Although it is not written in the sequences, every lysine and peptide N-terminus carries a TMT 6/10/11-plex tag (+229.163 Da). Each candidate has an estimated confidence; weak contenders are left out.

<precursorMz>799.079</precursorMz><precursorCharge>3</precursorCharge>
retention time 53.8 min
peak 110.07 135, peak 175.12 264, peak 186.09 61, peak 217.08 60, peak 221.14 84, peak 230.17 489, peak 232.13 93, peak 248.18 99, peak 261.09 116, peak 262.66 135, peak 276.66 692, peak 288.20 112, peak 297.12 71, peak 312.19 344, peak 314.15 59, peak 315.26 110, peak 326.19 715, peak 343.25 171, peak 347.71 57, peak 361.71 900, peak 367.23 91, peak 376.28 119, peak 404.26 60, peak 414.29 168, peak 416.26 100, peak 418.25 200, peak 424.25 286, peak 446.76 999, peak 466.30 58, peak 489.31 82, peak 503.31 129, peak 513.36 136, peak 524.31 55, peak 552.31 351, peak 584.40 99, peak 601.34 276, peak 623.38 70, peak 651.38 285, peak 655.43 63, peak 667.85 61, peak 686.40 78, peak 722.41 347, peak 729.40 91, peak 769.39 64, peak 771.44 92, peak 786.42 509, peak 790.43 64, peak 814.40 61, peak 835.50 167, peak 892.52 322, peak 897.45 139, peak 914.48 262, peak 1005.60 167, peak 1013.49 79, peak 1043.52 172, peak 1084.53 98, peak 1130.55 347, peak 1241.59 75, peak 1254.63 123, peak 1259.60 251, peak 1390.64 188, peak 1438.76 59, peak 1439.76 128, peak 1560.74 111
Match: GHQVALGLMESEQGQGQQLR
Probability: 99%
PTMs: only the fixed ones
Chemical formula: C97[13C]4H168N31[15N]O33S
Theoretical neutral mass: 2394.2277 Da
Matched intensity: 77%
Backbone bonds with an ion: 17 of 19
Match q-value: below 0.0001
Species: Equus caballus
Stretches of unproven order: G1-H2, G16-Q17
Labelled peaks: 175.12 [y1], 288.20 [y2], 416.26 [y3], 601.34 [y5], 729.40 [y6], 786.42 [y7], 914.48 [y8], 1043.52 [y9], 1130.55 [y10], 1259.60 [y11], 1390.64 [y12], 1560.74 [y14], 424.25 [b2], 552.31 [b3], 276.66 [b3 2+], 651.38 [b4], 326.19 [b4 2+], 722.41 [b5], 361.71 [b5 2+], 835.50 [b6], 418.25 [b6 2+], 892.52 [b7], 446.76 [b7 2+], 1005.60 [b8], 503.31 [b8 2+], 769.39 [y7-NH3], 897.45 [y8-NH3], 1241.59 [y11-H2O], 524.31 [a3], 623.38 [a4], 186.09 [int. QG], 217.08 [int. ES], 261.09 [int. ME], 314.15 [int. QGQ], 110.07 [imm H], 230.17 [whole tag]

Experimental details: Organism: Equus caballus. Sample details: strain: Warmblood; material: gluteus medius muscle; mixed groups: myofibrillar myopathy and control horses in one TMT10 set; extract: RIPA buffer protein extract, tryptic peptides. Digestion: trypsin. Data acquired on Q Exactive HF.